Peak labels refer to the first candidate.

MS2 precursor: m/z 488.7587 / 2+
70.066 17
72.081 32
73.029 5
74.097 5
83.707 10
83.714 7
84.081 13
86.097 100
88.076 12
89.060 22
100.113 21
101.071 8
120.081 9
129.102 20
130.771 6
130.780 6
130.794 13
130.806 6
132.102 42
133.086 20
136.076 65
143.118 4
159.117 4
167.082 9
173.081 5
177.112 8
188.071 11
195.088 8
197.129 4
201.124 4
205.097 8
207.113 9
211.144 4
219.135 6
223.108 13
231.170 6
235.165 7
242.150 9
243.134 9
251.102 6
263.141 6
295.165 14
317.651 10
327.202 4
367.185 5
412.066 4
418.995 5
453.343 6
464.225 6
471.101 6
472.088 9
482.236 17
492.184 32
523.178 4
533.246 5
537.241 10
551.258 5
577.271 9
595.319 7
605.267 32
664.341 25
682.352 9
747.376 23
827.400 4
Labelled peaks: 132.102 y1 +L | 295.165 y2 +Y | 195.088 b2 +GH | 482.236 b5 +SSL | 595.319 b6 +I | 682.352 b7 +S | 464.225 b5-H2O | 664.341 b7-H2O | 827.400 b8-H2O | 86.097 imm. L/I | 136.076 imm. Y
Candidates:
- GHSSLISYL - very strong
Calculated mass: 975.5025 Da; Matched intensity: 36%; Species: Homo sapiens

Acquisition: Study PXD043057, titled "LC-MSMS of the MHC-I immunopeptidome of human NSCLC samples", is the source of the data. Organism of origin: Homo sapiens. No protease digestion was performed before the peptides were measured. MS/MS acquired on orbitrap.